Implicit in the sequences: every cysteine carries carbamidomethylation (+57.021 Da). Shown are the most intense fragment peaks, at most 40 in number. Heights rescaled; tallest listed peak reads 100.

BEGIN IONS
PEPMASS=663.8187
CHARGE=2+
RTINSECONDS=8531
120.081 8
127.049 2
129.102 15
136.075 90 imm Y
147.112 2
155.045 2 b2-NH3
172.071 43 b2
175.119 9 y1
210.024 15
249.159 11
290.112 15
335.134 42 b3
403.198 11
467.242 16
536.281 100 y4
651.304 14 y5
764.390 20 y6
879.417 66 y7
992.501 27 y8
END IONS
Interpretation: GNYLDLDPTYR, 99%
Monoisotopic mass: 1325.6252 Da; Share of listed intensity explained: 81%; Cleavages seen: 7 of 10; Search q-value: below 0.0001; Protein: Gluconate 2-dehydrogenase flavoprotein subunit (PP_3383, Q88HH5); Protein positions: 450-460; Species: Pseudomonas putida; Residues the ladder does not order: G1-N2, P8-Y10

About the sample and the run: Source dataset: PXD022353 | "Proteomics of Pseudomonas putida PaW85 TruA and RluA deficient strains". The sample material stems from Pseudomonas putida KT2440. The sample: strain: PaW85 (KT2440 isogenic); material: whole cells; genotype: wild type; medium: M9 glucose + casamino acids; time: mid-log phase. Digestion: trypsin. The instrument was LTQ Orbitrap XL.